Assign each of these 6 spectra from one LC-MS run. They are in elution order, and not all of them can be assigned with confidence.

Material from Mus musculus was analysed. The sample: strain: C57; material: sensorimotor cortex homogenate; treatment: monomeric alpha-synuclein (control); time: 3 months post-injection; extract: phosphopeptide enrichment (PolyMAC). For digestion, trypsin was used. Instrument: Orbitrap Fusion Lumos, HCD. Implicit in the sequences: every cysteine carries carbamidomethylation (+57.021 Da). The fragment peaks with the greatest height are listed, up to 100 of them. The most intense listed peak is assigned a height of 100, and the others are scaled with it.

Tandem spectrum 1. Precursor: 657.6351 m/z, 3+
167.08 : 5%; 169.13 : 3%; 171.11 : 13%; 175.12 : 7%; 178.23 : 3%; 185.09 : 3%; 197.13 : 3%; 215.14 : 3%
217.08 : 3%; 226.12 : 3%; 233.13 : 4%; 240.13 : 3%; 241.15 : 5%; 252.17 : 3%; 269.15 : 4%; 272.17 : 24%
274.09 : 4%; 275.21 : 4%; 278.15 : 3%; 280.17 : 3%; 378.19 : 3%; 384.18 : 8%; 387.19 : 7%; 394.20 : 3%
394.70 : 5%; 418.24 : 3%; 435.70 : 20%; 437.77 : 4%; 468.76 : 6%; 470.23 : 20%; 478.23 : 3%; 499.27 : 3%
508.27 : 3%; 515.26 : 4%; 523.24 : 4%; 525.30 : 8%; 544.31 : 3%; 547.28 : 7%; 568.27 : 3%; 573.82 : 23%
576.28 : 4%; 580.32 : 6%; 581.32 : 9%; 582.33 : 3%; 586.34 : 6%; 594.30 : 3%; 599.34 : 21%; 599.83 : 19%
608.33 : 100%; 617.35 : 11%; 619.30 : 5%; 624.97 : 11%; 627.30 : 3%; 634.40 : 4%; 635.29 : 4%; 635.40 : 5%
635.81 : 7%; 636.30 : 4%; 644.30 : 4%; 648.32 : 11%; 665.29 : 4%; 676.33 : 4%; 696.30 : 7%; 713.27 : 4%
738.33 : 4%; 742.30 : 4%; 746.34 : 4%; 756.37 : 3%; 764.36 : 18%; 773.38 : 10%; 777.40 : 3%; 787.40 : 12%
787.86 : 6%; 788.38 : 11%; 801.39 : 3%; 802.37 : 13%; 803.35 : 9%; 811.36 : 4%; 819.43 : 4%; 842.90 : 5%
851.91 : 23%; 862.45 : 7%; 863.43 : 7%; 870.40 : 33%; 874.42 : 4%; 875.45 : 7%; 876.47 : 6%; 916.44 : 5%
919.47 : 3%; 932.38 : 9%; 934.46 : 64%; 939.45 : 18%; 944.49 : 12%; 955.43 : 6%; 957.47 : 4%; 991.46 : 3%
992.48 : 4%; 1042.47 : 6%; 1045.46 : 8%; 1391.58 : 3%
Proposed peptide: AVVYRETDPS[Phospho]PEERDK
Certainty: 0.99
Assignments:
b2: 171.11
b3-18: 252.17
y6-18^2: 378.19
y6^2: 387.19
y3: 418.24
y8-98^2: 470.23
y4: 547.28
precursor-98^3: 624.97
y5: 676.33
y6: 773.38
y13-98^2: 802.37
b7: 819.43
y14-98^2: 851.91
b8-18: 916.44
b8: 934.46
y8-98: 939.45

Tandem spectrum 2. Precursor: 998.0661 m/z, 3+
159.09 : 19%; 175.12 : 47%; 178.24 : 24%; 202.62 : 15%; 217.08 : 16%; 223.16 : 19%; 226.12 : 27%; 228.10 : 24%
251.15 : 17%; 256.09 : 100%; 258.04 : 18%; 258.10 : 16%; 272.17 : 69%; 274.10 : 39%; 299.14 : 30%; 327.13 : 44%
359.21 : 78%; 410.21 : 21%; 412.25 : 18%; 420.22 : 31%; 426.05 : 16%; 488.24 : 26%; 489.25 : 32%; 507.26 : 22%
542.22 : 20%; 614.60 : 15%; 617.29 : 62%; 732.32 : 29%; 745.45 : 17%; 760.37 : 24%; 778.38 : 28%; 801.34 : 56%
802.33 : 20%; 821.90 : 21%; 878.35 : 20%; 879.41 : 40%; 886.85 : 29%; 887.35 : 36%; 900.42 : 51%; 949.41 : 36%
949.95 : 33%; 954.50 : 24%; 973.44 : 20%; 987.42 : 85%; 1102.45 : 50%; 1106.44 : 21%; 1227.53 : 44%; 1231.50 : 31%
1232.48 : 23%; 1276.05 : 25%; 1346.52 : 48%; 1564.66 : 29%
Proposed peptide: DGTAPPPQSPSSPGSGQDEDWS[Phospho]DEESPR
Certainty: 0.90
Assignments:
W immonium: 159.09
y1: 175.12
internal-ES: 217.08
internal-PQ: 226.12
b3-18: 256.09
y2: 272.17
b3: 274.10
internal-PGSG: 299.14
b4-18: 327.13
y3: 359.21
internal-PPQS: 410.21
internal-PPPQ: 420.22
y4: 488.24
internal-PPPQS: 507.26
internal-PGSGQD: 542.22
y5: 617.29
y6: 732.32
y7-98: 801.34
y16-98^2: 886.85
y16-98^2 13C: 887.35
y8-98: 987.42
y9-98: 1102.45
y10-98: 1231.50
y11-98: 1346.52

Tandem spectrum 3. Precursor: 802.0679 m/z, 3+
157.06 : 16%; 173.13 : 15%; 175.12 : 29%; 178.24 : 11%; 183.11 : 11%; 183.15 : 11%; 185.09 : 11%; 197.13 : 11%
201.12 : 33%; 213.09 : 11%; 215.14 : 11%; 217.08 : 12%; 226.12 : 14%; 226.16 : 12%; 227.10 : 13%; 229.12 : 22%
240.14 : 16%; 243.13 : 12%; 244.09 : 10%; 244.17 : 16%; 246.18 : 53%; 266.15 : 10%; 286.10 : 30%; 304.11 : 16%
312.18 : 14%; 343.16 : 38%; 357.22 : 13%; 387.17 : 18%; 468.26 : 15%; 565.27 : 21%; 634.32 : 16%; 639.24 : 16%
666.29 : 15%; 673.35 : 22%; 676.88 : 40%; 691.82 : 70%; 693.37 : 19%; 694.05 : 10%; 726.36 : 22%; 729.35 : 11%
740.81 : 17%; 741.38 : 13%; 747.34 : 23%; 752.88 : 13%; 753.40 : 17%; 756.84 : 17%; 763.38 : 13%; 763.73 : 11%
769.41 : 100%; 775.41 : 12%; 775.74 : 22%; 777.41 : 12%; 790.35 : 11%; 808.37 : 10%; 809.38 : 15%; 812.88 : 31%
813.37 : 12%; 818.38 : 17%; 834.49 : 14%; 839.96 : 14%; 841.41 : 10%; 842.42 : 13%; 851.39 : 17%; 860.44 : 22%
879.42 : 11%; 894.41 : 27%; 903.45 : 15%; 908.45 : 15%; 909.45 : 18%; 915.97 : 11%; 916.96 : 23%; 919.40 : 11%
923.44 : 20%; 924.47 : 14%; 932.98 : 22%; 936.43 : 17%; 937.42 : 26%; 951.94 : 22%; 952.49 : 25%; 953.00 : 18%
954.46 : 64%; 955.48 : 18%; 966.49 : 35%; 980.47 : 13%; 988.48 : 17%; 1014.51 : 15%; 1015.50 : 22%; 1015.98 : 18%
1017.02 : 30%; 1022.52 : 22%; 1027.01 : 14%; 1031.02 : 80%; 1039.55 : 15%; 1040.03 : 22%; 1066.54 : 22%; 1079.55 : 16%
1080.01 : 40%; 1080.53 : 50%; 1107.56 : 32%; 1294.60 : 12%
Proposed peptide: LDNVGETRS[Phospho]PQDRSPILAEVK
Certainty: 0.95
Assignments:
a2: 201.12
b2: 229.12
y2: 246.18
b3: 343.16
y3-18: 357.22
y12^2: 676.88
b7: 729.35
precursor-98^3: 769.41
y15-98^2: 839.96
b16^2: 923.44
y17-98^2: 932.98
b9-98: 954.46
b18-98^2: 966.49
b18^2: 1015.50
y18-18^2: 1022.52
b19-98^2: 1031.02
y19-98^2: 1039.55
y19-18^2: 1079.55
b19^2: 1080.01
b12-98: 1294.60

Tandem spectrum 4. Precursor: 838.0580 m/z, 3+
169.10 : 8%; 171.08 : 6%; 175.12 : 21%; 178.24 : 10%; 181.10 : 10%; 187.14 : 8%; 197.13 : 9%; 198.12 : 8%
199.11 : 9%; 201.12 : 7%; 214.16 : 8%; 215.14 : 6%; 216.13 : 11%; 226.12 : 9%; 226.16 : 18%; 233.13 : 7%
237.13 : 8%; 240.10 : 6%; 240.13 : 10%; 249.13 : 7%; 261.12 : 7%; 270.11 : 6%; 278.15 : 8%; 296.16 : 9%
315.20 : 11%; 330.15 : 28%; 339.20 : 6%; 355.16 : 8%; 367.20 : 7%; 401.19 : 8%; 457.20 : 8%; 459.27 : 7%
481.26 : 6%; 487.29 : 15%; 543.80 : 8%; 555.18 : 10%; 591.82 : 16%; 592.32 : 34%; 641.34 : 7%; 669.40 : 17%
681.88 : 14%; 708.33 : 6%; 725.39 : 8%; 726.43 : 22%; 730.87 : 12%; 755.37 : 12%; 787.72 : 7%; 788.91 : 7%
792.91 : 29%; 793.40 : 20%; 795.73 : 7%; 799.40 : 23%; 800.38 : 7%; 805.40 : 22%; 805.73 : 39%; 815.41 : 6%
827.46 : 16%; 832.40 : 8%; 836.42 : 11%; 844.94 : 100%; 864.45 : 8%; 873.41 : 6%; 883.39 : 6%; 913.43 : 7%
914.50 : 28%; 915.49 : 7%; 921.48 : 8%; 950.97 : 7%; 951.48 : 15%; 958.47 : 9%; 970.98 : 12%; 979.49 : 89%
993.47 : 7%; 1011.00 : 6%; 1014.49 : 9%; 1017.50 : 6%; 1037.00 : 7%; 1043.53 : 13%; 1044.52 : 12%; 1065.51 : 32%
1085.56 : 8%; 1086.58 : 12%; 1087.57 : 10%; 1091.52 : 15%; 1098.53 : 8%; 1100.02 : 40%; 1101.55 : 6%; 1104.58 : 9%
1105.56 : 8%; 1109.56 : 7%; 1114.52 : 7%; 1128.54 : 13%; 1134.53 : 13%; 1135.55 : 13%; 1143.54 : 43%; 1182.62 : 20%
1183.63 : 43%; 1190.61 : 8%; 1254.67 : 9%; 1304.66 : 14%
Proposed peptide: KSS[Phospho]GDGPDLRDNFESTGPLANVR
Certainty: 0.98
Assignments:
y1: 175.12
b2-18: 198.12
b2-17: 199.11
b2: 216.13
internal-DGP: 270.11
internal-GPLA: 339.20
b5-98: 457.20
y4: 459.27
b5: 555.18
y6: 669.40
y7: 726.43
precursor-98^3: 805.40
precursor-98^3 13C: 805.73
y15^2: 844.94
y9: 914.50
y17^2: 950.97
y18-17^2: 970.98
y18^2: 979.49
y19^2: 1037.00
y20^2: 1065.51
y21-98^2: 1100.02
y22-98^2: 1143.54
y11: 1190.61
y12: 1304.66

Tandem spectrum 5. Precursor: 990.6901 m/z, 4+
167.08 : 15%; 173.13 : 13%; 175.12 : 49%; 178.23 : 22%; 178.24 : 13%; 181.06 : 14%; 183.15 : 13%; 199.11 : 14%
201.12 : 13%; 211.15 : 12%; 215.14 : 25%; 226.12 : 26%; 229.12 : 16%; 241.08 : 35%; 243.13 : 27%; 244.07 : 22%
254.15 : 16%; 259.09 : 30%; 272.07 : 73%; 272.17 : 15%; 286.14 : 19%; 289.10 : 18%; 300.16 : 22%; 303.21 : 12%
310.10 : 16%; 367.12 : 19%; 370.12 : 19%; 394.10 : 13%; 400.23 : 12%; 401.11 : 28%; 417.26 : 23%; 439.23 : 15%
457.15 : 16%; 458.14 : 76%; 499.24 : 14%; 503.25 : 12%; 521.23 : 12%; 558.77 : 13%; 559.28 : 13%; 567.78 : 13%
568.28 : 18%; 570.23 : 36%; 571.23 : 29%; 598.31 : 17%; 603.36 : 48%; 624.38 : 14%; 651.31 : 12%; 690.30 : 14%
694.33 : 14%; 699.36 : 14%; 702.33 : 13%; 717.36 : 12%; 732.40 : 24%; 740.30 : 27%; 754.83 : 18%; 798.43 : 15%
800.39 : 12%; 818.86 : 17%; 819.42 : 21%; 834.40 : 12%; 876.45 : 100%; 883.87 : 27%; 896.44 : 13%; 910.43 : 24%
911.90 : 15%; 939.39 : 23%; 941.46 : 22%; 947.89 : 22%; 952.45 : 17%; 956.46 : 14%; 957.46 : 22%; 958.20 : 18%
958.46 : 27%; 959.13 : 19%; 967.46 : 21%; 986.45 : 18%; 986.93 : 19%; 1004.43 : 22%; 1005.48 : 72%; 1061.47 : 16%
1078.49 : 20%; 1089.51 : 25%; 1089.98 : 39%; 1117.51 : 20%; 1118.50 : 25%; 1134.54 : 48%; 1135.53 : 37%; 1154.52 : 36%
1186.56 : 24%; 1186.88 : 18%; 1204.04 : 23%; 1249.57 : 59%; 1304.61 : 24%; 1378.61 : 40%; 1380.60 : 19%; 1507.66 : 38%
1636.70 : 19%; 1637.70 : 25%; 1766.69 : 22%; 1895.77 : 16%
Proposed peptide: QCEGITS[Phospho]PEGSKSIVEGIIEEEEEDEEGSESVNKR
Certainty: 0.60
Other contenders: QCEGITSPEGS[Phospho]KSIVEGIIEEEEEDEEGSESVNKR - 0.10; QCEGITSPEGSKS[Phospho]IVEGIIEEEEEDEEGSESVNKR - 0.10
The peaks do not settle the modification site.
Assignments under the best match:
internal-SI-28: 173.13
y1: 175.12
internal-SI: 201.12
internal-IT: 215.14
internal-VE: 229.12
internal-EE-18: 241.08
internal-IE: 243.13
internal-EE: 259.09
b2-17: 272.07
internal-VEG: 286.14
b2: 289.10
internal-EGI: 300.16
y2: 303.21
internal-S[Phospho]PE: 394.10
y3-17: 400.23
b3-17: 401.11
y3: 417.26
b4-18: 457.15
b4-17: 458.14
y9^2: 503.25
y10-18^2: 558.77
y10^2: 567.78
y10^2 13C: 568.28
b5-18: 570.23
b5-17: 571.23
y5: 603.36
y6: 732.40
y14^2: 818.86
y7: 819.42
y8: 876.45
b17-17^2: 911.90
y16-17^2: 939.39
y16^2: 947.89
y17^2: 1004.43
y9: 1005.48
y10-17: 1117.51
y10: 1134.54
y11: 1249.57
y12: 1378.61
y13: 1507.66
y14: 1636.70
y14 13C: 1637.70

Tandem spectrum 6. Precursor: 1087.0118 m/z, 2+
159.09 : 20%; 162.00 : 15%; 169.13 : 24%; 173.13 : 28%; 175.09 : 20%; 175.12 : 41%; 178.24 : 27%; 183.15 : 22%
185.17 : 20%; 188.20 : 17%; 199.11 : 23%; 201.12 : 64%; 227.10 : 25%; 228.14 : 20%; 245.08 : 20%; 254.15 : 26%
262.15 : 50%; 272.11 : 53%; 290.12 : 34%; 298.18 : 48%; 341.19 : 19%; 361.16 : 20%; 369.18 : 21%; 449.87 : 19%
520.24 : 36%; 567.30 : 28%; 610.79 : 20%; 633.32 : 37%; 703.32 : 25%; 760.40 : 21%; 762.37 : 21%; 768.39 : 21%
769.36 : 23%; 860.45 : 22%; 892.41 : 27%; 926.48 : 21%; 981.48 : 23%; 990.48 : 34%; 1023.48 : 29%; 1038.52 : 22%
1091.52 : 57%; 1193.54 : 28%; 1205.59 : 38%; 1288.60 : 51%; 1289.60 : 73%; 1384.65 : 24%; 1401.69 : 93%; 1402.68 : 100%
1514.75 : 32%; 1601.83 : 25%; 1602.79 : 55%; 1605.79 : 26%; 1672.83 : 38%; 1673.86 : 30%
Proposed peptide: AMSIASILT[Phospho]NTVEELEESR
Certainty: 0.80
Other contenders: AMSIASILTNT[Phospho]VEELEESR - 0.15
The peaks do not settle the modification site.
Assignments under the best match:
a2: 175.09
y1: 175.12
y2: 262.15
b3-18: 272.11
b3: 290.12
y4: 520.24
y5: 633.32
y6: 762.37
y8: 990.48
y9: 1091.52
y11-98: 1288.60
y11-98 13C: 1289.60
y12-98: 1401.69
y12-98 13C: 1402.68
y13-98: 1514.75
y14-98: 1601.83
y15-98: 1672.83